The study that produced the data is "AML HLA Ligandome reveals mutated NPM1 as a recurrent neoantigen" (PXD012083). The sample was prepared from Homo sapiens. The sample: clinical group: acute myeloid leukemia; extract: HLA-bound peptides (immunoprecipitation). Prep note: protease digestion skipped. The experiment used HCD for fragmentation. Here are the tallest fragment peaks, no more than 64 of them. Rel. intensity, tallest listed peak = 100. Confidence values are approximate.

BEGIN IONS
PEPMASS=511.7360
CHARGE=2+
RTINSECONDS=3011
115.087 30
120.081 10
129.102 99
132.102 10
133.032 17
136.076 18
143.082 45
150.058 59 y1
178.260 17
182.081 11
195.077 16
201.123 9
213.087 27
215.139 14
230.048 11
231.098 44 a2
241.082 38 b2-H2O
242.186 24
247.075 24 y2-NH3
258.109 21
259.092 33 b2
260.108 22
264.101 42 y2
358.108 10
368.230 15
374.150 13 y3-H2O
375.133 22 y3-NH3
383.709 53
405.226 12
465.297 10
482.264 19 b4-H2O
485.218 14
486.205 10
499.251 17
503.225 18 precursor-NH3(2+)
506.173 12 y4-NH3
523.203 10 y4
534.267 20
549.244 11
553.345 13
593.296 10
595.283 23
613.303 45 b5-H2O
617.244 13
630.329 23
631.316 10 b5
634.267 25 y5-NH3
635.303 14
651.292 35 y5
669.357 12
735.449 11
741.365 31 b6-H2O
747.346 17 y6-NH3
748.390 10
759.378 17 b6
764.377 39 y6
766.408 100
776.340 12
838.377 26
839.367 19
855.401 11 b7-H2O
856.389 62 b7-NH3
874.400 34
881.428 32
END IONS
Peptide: EELKMQNM
Match confidence: firm
Next best: none in contention
Explained intensity: 40%; Organism: Homo sapiens